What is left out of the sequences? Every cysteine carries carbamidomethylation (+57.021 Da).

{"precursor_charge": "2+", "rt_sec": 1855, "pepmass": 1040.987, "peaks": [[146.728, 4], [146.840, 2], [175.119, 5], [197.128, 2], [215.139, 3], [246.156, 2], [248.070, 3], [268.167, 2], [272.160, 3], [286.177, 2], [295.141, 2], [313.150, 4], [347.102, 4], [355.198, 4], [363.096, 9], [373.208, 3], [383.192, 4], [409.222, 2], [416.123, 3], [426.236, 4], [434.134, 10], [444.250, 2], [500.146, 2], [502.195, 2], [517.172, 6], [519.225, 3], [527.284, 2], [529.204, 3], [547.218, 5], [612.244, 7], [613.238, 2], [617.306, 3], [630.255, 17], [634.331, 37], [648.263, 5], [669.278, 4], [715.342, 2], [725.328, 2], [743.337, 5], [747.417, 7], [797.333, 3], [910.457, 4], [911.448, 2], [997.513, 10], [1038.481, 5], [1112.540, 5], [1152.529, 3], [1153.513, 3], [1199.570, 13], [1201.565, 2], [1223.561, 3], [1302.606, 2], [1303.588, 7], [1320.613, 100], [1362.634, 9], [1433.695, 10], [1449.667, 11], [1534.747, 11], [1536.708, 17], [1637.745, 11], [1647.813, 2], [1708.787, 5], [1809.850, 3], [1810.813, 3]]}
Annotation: {"175.119": "y1+ +R", "669.278": "y5+", "797.333": "y6+ +Q", "1038.481": "y9+ +GAL", "1152.529": "y10+ +N", "1223.561": "y11+ +A", "1320.613": "y12+ +P", "1433.695": "y13+ +I", "1534.747": "y14+ +T", "1647.813": "y15+ +L", "248.070": "b2+ +SC", "363.096": "b3+ +D", "434.134": "b4+ +A", "547.218": "b5+ +L", "648.263": "b6+ +T", "1303.588": "y12-NH3+", "416.123": "b4-H2O+", "529.204": "b5-H2O+", "630.255": "b6-H2O+", "743.337": "b7-H2O+", "519.225": "a5+", "197.128": "int. LT-H2O", "215.139": "int. LT", "268.167": "int. ALT-H2O", "286.177": "int. ALT", "347.102": "int. CDA"}
Peptide matches:
1. SCDALTIPANGALQGNCYR, 90%
Calculated mass: 2079.9466 Da
Matched intensity: 52%
Cleavages seen: 12 of 18
Source protein: Sushi, von Willebrand factor type A, EGF and pentraxin domain-containing protein 1-like (PMEA_00032933, A0AAU9W4M3)
Residues: 348-366
Residues whose order the peaks leave open: S1-C2, G11-L13, G15-Y18

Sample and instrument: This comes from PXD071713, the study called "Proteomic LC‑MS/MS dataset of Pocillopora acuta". The sample under study is from Pocillopora acuta. The study asks which coral proteins change at the onset of metamorphosis, from swimming planula to the metamorphosis-committed settler (stage 4). Pools of larvae from distinct brooding Pocillopora acuta parent colonies were sampled at both stages to consider maternal carry-over effects. Proteolysis: trypsin. Acquired on Q Exactive HF with HCD.